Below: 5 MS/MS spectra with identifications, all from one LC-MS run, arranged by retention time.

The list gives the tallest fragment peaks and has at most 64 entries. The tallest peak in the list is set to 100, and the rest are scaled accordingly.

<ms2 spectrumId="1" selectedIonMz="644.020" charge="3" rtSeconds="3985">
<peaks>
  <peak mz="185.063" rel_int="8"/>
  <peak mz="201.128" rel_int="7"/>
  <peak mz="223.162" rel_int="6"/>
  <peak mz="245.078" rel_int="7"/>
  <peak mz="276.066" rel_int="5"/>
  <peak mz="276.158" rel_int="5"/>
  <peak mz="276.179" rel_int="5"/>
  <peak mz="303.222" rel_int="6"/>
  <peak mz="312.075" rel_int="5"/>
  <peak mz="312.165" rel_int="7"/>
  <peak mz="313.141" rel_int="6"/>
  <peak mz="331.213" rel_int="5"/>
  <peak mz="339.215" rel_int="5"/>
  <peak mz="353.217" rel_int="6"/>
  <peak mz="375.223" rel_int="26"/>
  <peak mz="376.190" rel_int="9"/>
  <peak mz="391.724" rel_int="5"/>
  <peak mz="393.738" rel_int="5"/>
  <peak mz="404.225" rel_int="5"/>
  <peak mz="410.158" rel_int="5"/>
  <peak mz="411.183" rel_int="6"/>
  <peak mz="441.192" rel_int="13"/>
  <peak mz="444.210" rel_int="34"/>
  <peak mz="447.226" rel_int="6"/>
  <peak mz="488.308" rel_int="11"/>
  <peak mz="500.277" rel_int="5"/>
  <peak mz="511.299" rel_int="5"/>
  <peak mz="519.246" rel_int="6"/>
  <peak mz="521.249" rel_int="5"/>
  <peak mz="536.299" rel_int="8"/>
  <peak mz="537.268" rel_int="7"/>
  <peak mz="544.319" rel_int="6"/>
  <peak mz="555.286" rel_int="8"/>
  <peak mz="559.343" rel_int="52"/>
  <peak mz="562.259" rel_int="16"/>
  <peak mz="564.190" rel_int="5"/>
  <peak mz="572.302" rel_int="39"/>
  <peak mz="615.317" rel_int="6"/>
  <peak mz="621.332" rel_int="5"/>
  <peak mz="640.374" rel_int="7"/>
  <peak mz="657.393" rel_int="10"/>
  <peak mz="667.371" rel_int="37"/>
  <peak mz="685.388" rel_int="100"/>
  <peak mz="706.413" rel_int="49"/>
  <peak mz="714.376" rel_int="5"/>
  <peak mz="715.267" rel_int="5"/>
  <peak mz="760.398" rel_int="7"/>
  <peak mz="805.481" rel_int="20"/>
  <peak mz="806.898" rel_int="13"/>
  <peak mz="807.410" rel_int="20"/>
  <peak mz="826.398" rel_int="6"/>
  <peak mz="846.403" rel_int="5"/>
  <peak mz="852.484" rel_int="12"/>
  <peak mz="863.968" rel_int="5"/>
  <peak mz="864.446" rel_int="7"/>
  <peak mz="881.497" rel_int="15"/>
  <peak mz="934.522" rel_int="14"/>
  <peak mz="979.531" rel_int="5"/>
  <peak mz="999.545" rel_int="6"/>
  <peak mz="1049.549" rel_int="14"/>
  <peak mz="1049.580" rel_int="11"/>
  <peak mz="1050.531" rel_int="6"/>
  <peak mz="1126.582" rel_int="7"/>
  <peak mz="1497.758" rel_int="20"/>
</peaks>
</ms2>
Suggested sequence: KINSELPVDEVFAIVEK
Confidence in the match: 99%
Competing matches: nothing close
Explained intensity: 55%
Bonds covered: 11 of 16
Measured neutral mass: 1929.038 Da
Order not shown by the fragments: K1-E5, E16-K17
Fragment ions: 685.388 (b6), 559.343 (y5), 706.413 (y6), 572.302 (b5), 667.371 (b6-H2O), 444.210 (int(INSE)), 375.223 (y3), 805.481 (y7), 1049.549 (y9), 934.522 (y8), 488.308 (y4), 657.393 (a6), 245.078 (int(DE)), 447.226 (int(EVFA)), 276.158 (y2), 391.724 (b7++)

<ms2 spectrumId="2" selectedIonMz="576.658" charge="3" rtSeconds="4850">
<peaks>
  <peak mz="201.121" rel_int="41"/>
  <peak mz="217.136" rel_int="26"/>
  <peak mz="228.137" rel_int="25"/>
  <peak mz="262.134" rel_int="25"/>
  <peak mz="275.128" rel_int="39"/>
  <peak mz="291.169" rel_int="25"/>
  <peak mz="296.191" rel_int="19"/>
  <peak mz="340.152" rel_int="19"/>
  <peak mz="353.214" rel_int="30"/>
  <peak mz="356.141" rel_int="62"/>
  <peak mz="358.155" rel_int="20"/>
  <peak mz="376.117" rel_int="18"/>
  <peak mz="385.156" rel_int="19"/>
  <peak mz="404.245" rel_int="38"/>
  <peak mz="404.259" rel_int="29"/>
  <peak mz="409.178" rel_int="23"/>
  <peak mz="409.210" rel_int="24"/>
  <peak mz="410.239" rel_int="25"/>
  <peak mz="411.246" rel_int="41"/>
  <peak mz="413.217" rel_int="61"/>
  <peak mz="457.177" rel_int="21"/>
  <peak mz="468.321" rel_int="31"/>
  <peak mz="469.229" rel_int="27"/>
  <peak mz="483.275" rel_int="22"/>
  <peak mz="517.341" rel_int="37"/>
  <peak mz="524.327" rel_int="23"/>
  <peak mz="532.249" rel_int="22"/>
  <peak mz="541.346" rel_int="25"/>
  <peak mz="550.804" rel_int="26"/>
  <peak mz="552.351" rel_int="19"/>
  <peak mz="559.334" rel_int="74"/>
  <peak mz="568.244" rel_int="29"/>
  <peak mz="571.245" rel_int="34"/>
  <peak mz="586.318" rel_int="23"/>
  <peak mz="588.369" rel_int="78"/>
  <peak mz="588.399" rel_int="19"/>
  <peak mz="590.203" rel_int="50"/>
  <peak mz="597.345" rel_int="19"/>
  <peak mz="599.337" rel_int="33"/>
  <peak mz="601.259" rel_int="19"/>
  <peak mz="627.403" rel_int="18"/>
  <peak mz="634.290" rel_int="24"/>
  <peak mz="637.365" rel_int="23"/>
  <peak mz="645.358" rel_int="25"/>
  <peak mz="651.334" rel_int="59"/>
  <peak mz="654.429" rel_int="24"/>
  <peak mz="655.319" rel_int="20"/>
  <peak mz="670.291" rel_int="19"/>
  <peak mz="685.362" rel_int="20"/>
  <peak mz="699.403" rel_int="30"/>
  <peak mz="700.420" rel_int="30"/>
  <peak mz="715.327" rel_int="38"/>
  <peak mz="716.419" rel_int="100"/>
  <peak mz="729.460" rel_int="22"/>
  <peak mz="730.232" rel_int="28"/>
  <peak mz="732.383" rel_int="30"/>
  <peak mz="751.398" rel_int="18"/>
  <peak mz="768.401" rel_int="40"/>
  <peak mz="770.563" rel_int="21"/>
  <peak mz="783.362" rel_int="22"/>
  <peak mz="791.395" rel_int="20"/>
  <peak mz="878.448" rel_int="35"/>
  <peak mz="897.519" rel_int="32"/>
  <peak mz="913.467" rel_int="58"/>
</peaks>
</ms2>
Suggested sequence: IMLSLPEEVQALISGK
Confidence in the match: 90%
Competing matches: nothing close
Explained intensity: 22%
Bonds covered: 6 of 15
Measured neutral mass: 1726.952 Da
Order not shown by the fragments: I1-E8, S14-K16
Fragment ions: 716.419 (y7), 588.369 (y6), 913.467 (b8), 404.245 (y4), 517.341 (y5), 699.403 (y7-NH3), 469.229 (int(LPEE)), 217.136 (a2), 291.169 (y3), 637.365 (b6-H2O)

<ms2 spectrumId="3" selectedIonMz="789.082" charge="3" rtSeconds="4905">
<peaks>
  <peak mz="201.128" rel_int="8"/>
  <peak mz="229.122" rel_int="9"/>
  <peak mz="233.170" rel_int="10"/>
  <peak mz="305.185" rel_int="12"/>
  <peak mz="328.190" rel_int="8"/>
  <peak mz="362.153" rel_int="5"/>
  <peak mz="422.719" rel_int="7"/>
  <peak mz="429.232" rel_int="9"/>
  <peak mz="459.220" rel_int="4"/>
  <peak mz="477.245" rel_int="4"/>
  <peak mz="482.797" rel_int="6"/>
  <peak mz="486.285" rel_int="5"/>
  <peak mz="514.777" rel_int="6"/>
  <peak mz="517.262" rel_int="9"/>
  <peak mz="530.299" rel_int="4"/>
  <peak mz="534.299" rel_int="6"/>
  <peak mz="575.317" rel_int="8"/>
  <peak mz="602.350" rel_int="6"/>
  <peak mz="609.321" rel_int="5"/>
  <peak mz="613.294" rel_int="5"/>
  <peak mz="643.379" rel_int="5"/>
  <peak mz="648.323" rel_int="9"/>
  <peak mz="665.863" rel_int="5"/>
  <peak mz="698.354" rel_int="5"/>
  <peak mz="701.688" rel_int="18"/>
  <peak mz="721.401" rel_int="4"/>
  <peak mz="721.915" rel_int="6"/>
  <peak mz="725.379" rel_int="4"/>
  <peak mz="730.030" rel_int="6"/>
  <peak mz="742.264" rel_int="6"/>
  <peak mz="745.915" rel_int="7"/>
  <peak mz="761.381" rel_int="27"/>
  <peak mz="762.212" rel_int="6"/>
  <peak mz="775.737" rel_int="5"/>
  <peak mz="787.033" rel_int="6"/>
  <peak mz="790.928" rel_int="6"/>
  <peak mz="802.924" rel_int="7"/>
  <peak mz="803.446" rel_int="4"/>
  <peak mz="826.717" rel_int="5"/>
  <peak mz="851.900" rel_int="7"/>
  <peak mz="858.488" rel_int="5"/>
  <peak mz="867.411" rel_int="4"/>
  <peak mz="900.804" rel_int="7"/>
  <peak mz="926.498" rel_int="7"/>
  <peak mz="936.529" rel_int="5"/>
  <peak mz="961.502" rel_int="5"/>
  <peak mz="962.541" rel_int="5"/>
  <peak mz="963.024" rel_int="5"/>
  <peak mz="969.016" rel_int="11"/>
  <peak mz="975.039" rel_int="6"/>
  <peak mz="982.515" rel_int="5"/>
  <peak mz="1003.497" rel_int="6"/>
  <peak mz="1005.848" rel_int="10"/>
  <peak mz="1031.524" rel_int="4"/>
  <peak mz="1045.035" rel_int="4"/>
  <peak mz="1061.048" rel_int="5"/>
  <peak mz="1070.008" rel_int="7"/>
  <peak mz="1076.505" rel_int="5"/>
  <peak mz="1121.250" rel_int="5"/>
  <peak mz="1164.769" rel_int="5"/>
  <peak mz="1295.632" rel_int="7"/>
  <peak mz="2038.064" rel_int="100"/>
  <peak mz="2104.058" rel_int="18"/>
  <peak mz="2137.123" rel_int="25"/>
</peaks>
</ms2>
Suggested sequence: DIVTSNGVIHLIDQVLMPDSAK
Confidence in the match: 90%
Competing matches: nothing close
Explained intensity: 43%
Bonds covered: 7 of 21
Measured neutral mass: 2364.224 Da
Order not shown by the fragments: D1-I2, S5-L11, I12-V15, L16-M17, P18-D19, S20-K22
Fragment ions: 2038.064 (y19), 761.381 (y7), 2137.123 (y20), 305.185 (y3), 969.016 (y18++), 229.122 (b2), 517.262 (y5), 429.232 (b4), 328.190 (b3), 575.317 (b11++), 802.924 (b15++), 613.294 (b6-NH3), 725.379 (y13-NH3++)

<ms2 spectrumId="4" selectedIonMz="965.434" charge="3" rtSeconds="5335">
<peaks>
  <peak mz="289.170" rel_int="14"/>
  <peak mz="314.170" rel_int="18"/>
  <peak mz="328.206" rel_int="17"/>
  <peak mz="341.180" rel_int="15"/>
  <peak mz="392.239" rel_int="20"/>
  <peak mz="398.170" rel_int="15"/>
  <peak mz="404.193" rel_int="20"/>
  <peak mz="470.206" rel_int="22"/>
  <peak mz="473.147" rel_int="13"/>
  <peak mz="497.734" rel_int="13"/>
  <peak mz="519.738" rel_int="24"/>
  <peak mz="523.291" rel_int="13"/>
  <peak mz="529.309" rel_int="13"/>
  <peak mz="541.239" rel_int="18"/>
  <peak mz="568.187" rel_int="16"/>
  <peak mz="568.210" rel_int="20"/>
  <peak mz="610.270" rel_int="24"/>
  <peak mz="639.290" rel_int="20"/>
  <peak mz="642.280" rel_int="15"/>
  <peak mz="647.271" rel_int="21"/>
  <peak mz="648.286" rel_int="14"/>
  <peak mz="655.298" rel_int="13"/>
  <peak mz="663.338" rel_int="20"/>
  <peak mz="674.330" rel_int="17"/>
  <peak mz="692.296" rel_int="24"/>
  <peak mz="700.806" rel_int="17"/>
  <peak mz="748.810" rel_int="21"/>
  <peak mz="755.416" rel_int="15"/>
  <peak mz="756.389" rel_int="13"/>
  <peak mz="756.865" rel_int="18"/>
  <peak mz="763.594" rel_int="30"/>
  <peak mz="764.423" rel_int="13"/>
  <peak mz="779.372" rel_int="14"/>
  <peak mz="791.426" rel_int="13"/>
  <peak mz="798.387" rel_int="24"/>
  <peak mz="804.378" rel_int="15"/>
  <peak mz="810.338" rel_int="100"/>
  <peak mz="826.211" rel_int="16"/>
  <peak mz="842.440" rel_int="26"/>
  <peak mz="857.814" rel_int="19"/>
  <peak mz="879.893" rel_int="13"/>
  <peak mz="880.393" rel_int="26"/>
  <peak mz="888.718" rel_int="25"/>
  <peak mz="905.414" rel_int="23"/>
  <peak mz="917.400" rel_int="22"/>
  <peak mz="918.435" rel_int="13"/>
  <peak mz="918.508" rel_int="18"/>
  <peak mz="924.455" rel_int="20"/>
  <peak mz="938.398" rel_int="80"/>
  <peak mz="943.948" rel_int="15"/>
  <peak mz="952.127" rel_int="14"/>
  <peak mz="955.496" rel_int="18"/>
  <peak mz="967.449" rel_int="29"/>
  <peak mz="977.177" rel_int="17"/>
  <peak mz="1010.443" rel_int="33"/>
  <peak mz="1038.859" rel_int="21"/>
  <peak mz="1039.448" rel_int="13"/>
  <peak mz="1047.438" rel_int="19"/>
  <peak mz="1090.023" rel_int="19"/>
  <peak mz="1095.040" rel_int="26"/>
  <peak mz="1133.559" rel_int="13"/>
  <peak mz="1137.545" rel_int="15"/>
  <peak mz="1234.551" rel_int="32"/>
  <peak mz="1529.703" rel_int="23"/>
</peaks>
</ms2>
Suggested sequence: MDSAYLLESLAGNFMDVVQYNEDNR
Confidence in the match: 90%
Competing matches: nothing close
Explained intensity: 26%
Bonds covered: 6 of 24
Measured neutral mass: 2893.280 Da
Order not shown by the fragments: M1-Y5, L6-S9, L10-V18, N21-E22, D23-R25
Fragment ions: 810.338 (y6), 938.398 (y7), 1010.443 (b9), 1234.551 (y10-NH3), 905.414 (b8-H2O), 647.271 (y5), 404.193 (y3), 568.210 (b5), 314.170 (int(DVV))

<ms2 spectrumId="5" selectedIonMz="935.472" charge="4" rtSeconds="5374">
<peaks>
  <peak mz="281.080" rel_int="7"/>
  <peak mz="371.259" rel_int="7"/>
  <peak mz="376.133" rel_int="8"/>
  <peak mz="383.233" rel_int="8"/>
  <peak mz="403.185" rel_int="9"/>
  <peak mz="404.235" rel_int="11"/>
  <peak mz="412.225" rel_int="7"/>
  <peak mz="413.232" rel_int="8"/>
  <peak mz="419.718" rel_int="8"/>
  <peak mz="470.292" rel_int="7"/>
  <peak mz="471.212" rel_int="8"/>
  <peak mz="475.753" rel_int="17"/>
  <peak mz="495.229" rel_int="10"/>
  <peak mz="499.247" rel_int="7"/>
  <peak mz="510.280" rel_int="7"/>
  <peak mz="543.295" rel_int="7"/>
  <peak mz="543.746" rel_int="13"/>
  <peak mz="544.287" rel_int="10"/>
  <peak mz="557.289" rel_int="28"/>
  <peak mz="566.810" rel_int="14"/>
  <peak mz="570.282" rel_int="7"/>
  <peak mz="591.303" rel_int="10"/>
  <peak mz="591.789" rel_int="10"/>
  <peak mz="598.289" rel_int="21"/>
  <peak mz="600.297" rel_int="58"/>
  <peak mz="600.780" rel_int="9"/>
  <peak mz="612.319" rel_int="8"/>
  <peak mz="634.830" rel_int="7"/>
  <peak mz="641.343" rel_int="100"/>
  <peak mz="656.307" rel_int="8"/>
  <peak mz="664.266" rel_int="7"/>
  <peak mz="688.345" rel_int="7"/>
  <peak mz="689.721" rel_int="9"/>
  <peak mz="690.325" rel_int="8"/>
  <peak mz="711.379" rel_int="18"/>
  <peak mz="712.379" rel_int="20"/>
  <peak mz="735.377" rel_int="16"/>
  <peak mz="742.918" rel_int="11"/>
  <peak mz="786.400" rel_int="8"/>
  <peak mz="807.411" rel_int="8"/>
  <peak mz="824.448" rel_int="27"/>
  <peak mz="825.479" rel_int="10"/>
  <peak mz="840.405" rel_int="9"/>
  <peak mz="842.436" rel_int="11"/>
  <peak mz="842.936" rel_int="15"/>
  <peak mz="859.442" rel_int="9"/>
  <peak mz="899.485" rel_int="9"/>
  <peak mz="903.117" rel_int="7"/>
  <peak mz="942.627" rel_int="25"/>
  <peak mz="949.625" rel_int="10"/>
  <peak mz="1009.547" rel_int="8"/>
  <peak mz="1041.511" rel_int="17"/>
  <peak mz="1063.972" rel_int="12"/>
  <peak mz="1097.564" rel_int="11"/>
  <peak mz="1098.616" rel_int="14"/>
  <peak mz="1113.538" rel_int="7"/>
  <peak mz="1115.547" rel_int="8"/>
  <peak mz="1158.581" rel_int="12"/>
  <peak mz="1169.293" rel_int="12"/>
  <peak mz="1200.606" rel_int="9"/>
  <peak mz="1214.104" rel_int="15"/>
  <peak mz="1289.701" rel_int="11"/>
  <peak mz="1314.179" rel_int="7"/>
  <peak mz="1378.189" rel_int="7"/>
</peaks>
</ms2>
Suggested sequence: RSPQELLC[Carbamidomethyl]GASLISDEWILTAAHC[Carbamidomethyl]ILYPPWNK
Confidence in the match: 90%
Competing matches: nothing close
Explained intensity: 40%
Bonds covered: 12 of 31
Measured neutral mass: 3737.859 Da
Order not shown by the fragments: R1-E5, I13-I18, L19-T20, A21-Y27, P29-K32
Fragment ions: 641.343 (y5), 600.297 (b11++), 824.448 (b7), 598.289 (b5), 711.379 (b6), 1041.511 (b9), 735.377 (y12++), 842.936 (y14++ isotope), 1214.104 (y20++), 842.436 (y14++), 544.287 (y4), 591.789 (b11-NH3++), 1314.179 (y22++), 1378.189 (y24++)

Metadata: Conditions of this sample: extract: PBS wash with protease inhibitors. The peptides come from proteins digested with trypsin. The spectra were recorded on timsTOF Pro.